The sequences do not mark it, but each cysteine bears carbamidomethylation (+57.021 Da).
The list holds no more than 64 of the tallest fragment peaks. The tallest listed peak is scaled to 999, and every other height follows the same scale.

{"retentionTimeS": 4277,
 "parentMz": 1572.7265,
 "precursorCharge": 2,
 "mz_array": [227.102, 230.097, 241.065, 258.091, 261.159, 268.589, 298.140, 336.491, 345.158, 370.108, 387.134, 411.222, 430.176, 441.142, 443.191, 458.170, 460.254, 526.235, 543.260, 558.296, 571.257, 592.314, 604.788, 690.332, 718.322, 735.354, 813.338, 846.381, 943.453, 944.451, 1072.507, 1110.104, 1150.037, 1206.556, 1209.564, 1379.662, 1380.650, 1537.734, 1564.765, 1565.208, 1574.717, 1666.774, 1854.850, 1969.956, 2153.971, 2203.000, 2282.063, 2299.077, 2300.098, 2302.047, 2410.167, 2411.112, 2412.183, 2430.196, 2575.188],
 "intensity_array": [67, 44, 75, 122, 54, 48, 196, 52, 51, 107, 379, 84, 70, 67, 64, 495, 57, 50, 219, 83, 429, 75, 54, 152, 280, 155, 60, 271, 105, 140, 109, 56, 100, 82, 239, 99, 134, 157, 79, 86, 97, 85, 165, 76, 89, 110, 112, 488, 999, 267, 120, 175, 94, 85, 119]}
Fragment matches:
- PE internal, 227.102
- a2, 230.097
- b2, 258.091
- LF internal, 261.159
- PEA internal, 298.140
- b3, 387.134
- PEAL internal, 411.222
- a4, 430.176
- b4, 458.170
- y4-H2O, 460.254
- a5, 543.260
- PEALF internal, 558.296
- b5, 571.257
- y5, 592.314
- a6, 690.332
- b6, 718.322
- b7, 846.381
- y8, 943.453
- y9, 1072.507
- y21^2, 1150.037
- y10, 1209.564
- y12, 1379.662
- y14, 1537.734
- y15, 1666.774
- y17, 1854.850
- y21-NH3, 2282.063
- y21, 2299.077
- y21 isotope, 2300.098
Best hit: CPEALFQPSFLGMESAGIHETSYNSIMK
Match confidence: confident, 99%
PTMs: only the fixed ones
Precursor mass error: -0.6 ppm
Cleavages seen: 14 of 27
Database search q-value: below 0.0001

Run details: Digestion was done with trypsin. Fragmentation was done with HCD.